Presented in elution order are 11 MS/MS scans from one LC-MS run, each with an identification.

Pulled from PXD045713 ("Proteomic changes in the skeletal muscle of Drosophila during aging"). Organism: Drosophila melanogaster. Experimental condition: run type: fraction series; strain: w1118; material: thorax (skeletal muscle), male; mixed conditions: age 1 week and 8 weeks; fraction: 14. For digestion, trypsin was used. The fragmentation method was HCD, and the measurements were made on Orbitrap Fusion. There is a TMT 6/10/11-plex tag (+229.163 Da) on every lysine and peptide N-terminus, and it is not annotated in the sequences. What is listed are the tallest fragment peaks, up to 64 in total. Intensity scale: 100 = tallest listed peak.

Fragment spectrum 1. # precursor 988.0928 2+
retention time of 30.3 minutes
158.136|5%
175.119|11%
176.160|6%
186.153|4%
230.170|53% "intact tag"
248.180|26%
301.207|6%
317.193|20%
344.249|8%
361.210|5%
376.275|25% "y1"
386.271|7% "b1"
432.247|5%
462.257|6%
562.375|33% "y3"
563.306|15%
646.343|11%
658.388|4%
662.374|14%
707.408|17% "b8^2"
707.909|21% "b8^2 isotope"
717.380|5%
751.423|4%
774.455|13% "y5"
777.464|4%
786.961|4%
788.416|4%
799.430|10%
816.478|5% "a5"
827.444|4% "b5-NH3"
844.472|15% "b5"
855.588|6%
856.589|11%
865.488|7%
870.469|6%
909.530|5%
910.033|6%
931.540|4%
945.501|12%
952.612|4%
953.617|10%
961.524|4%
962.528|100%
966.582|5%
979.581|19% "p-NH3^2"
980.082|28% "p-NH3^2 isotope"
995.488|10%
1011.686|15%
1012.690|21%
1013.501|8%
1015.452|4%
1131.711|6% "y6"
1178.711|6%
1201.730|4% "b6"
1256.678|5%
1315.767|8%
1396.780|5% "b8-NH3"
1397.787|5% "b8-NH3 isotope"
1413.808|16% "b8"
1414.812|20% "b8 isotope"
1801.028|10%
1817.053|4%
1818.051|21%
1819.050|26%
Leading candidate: RETVEKPDSVK
How sure: 98%
Other contenders: nothing close

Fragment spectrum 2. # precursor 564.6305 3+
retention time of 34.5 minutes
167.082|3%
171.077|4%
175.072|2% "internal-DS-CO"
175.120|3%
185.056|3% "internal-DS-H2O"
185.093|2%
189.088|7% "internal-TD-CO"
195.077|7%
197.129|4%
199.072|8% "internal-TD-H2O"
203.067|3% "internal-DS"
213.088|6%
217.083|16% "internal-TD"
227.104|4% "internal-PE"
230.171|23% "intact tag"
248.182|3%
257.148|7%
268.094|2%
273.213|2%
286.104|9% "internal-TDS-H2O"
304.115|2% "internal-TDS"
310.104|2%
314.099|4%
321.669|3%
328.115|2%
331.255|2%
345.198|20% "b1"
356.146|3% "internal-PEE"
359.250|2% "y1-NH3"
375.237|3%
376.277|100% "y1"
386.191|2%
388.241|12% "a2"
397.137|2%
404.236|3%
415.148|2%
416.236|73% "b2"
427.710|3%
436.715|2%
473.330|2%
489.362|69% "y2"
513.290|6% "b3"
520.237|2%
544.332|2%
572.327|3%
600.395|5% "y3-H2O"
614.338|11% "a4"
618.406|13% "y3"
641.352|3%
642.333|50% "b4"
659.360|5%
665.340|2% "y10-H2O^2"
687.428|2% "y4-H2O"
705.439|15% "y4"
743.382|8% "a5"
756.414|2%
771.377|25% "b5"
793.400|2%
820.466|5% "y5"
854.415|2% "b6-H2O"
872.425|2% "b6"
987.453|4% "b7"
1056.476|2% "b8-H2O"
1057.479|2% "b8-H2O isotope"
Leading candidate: DAPEETDSEIK
How sure: 99%
Other contenders: nothing close

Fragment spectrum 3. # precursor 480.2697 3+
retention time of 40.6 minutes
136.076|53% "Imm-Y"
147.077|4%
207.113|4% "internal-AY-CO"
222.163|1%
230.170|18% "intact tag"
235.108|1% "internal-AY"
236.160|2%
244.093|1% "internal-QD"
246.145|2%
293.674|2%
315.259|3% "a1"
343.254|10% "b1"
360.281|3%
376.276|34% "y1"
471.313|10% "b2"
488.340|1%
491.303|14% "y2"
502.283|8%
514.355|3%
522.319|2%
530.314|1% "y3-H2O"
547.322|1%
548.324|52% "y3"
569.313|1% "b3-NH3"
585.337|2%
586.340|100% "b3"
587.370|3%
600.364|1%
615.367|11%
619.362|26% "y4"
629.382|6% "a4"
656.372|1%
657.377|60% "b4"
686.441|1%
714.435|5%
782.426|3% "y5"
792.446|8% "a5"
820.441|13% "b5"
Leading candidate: LQDAYAGDK
How sure: 99%
Other contenders: nothing close

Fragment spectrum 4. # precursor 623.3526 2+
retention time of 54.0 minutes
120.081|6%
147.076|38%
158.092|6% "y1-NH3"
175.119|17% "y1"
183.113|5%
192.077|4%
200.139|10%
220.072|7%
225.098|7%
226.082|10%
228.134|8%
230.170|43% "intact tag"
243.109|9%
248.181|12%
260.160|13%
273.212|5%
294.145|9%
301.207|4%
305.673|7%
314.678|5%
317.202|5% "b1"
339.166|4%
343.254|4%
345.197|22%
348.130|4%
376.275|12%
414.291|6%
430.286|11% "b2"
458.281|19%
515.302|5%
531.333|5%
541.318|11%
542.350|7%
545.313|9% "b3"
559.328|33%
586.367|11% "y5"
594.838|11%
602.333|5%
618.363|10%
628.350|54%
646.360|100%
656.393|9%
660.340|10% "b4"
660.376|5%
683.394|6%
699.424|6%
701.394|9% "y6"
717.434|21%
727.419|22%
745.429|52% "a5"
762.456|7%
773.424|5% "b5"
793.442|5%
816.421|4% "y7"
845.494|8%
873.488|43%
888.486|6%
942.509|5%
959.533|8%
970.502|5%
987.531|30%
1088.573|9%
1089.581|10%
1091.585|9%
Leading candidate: SLDDLLQGR
How sure: 90%
Other contenders: nothing close

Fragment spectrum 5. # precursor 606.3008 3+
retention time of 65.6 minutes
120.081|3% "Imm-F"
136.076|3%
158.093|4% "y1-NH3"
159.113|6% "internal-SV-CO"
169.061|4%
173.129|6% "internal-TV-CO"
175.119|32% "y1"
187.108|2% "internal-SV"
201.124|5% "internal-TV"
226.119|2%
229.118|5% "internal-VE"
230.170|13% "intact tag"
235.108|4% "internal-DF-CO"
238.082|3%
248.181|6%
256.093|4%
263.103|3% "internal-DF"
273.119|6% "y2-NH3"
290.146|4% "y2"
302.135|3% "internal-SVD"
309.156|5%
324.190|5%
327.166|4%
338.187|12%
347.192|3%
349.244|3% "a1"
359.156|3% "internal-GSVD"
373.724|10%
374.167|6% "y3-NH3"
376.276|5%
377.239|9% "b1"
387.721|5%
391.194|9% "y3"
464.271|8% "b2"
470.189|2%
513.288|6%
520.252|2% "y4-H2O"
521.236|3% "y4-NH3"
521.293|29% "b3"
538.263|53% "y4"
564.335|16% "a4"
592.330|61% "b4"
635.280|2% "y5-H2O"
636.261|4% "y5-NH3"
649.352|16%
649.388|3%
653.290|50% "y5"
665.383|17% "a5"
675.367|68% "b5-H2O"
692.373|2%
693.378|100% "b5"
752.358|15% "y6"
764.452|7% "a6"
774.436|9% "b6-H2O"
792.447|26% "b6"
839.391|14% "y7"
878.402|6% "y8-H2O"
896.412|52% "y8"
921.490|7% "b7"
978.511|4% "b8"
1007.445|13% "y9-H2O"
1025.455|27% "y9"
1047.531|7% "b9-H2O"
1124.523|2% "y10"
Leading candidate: FSGATVEGSVDFTDR
How sure: 99%
Other contenders: nothing close

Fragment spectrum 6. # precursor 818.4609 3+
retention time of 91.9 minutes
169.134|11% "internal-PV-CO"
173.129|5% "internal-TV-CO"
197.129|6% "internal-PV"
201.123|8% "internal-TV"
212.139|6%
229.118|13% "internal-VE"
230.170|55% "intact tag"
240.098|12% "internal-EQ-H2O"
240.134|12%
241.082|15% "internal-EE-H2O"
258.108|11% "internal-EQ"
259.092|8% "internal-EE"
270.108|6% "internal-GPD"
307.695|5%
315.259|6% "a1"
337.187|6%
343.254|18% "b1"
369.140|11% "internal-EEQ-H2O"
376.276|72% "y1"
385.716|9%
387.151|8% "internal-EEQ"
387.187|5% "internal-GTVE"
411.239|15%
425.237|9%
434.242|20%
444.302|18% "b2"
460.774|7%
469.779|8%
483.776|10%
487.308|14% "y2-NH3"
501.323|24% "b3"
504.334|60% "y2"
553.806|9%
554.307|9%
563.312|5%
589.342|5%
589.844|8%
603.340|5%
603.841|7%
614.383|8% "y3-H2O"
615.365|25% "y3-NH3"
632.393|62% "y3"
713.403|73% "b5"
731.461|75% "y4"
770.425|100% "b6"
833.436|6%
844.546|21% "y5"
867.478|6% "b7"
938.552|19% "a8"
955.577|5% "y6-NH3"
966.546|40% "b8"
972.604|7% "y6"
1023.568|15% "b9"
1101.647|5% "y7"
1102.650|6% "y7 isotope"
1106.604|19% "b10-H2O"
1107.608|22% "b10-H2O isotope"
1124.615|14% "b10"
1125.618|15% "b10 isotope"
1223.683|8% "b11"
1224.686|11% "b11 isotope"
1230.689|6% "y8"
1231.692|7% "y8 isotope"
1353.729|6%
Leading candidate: LTGPDGPVGTVEEQIVQQK
How sure: 99%
Other contenders: nothing close

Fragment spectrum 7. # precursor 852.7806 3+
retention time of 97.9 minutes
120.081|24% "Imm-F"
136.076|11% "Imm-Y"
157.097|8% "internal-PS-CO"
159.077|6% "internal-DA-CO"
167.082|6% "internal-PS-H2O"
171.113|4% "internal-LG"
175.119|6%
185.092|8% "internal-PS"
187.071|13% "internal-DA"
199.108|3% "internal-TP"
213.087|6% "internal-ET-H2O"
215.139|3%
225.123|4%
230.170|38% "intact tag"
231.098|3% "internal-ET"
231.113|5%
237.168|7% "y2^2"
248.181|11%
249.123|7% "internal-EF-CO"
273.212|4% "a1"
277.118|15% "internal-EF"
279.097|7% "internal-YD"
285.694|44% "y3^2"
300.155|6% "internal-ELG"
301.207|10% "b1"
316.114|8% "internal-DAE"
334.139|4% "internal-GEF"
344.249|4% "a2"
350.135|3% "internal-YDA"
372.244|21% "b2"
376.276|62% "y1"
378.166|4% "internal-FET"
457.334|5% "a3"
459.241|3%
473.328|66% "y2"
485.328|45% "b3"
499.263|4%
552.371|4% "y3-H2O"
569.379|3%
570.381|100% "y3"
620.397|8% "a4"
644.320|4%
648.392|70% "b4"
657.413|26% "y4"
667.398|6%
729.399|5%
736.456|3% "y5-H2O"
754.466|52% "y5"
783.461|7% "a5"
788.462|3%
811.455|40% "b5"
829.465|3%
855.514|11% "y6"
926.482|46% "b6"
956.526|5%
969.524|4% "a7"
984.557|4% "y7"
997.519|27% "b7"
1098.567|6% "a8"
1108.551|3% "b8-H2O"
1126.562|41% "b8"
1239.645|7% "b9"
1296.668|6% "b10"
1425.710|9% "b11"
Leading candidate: AALYYDAELGEFETPSPPK
How sure: 99%
Other contenders: nothing close

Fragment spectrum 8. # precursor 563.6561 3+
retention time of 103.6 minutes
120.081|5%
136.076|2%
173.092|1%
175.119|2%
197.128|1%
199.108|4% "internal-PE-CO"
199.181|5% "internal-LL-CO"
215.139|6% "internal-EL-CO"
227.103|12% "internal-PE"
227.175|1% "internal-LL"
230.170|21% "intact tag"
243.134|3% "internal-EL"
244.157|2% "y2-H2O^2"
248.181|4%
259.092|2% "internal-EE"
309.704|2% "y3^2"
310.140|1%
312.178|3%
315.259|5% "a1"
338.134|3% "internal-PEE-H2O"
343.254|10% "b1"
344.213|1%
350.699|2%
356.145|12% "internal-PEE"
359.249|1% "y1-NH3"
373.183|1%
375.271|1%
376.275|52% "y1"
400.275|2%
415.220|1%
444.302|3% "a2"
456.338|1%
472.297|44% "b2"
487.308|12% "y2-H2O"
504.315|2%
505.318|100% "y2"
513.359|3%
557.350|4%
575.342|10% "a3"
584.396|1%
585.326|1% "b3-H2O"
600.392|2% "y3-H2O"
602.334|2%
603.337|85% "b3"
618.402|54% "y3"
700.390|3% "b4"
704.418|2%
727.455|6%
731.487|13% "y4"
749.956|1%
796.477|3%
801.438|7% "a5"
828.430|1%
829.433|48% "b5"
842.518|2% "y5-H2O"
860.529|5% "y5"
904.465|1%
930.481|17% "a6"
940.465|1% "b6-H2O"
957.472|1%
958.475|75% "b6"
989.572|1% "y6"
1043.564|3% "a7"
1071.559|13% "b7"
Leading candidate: IEMPEELLEK
How sure: 99%
Other contenders: nothing close

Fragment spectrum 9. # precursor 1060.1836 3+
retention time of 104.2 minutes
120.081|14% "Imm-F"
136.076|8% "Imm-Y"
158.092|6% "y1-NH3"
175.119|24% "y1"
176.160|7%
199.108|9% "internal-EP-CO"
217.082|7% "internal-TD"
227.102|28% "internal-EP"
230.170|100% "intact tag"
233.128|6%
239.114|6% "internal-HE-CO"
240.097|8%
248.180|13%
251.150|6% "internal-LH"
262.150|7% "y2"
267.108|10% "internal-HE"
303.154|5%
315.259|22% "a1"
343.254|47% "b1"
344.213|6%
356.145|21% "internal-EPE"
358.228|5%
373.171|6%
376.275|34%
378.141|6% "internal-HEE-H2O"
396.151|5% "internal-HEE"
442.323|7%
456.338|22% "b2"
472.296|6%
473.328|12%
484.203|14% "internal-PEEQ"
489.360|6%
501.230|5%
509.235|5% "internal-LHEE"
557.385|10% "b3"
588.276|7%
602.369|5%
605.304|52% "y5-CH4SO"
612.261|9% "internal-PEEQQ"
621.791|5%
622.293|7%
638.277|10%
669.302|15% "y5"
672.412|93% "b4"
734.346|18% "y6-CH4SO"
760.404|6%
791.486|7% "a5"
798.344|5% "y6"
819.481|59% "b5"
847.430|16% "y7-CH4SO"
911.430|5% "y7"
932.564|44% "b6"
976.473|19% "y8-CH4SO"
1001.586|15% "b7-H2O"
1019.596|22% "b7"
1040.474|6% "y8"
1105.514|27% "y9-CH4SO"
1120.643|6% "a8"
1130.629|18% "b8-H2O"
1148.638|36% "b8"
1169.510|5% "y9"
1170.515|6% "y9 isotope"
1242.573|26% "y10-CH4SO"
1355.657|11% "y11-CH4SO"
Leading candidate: IITDFISEPEEQQLHEEIEPYM(+15.99)SR
How sure: 99%
Other contenders: nothing close

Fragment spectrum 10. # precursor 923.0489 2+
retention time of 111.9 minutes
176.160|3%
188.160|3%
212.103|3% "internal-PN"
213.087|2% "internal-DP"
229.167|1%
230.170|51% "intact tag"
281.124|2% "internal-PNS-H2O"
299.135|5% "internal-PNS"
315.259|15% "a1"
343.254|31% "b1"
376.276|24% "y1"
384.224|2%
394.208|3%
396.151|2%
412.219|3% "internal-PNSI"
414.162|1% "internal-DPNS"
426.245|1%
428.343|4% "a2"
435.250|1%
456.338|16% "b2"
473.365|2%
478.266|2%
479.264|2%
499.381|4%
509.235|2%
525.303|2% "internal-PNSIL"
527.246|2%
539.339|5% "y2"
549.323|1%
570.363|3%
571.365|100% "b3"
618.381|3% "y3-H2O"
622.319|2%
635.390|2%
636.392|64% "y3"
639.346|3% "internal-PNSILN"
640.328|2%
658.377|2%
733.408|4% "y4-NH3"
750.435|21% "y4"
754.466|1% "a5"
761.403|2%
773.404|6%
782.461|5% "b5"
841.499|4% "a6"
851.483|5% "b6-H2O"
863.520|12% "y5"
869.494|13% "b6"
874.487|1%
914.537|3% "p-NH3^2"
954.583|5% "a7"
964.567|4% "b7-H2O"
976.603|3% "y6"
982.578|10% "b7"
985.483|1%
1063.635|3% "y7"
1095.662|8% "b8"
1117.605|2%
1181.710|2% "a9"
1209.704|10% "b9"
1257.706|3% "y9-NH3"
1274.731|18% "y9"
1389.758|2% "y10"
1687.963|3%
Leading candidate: LLDPNSILNPYK
How sure: 99%
Other contenders: nothing close

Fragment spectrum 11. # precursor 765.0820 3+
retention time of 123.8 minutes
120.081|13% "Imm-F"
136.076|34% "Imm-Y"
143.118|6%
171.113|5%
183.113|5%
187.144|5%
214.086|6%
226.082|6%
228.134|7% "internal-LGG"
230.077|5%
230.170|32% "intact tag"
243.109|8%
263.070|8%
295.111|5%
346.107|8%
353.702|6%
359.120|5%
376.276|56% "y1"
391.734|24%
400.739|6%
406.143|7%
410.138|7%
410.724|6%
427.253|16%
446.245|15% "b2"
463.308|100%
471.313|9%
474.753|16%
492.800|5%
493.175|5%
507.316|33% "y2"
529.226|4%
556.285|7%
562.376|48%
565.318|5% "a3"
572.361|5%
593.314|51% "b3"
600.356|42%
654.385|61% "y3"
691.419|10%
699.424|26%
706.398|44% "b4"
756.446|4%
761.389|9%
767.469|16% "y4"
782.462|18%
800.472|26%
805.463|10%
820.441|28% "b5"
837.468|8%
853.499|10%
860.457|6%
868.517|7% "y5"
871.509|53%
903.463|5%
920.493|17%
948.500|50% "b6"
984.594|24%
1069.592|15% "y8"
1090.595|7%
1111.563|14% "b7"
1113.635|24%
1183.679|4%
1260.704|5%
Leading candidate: SEFLNQYLGGSTIFMK
How sure: 99%
Other contenders: nothing close